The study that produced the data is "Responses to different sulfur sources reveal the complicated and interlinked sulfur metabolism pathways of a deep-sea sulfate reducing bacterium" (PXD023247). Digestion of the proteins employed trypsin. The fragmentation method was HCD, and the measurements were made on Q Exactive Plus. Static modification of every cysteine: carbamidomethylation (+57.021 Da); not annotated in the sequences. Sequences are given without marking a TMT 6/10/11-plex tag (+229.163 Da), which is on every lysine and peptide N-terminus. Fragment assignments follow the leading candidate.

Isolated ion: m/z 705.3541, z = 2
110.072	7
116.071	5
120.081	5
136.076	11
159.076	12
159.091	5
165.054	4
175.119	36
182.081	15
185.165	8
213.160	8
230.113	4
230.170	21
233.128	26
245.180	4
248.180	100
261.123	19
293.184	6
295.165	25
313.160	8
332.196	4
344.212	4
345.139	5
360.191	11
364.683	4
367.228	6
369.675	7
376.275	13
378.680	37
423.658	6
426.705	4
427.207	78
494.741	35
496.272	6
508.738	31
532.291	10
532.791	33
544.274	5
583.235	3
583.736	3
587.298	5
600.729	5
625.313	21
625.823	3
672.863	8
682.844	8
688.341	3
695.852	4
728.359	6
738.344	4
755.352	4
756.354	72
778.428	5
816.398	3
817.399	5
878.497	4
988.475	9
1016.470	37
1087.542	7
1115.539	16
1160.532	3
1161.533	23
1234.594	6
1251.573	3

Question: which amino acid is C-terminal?
The residue is tyrosine (Y).

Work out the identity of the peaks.
110.072 is H immonium, 136.076 is Y immonium, 182.081 is y1, 185.165 is int. VL-CO, 213.160 is int. VL, 230.170 is tag ion, 233.128 is int. PY-CO, 261.123 is int. PY, 295.165 is y2, 360.191 is int. PYV, 367.228 is b1, 369.675 is b4-H2O²⁺, 378.680 is b4²⁺, 427.207 is b5²⁺, 496.272 is b2, 508.738 is b6²⁺, 625.313 is b3, 728.359 is a4, 738.344 is b4-H2O, 756.354 is b4, 988.475 is a6, 1016.470 is b6, 1087.542 is a7, 1115.539 is b7

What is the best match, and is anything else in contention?
HEEMPYVLY (99%)

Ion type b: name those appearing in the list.
b1, b2, b3, b4, b5, b6 and b7.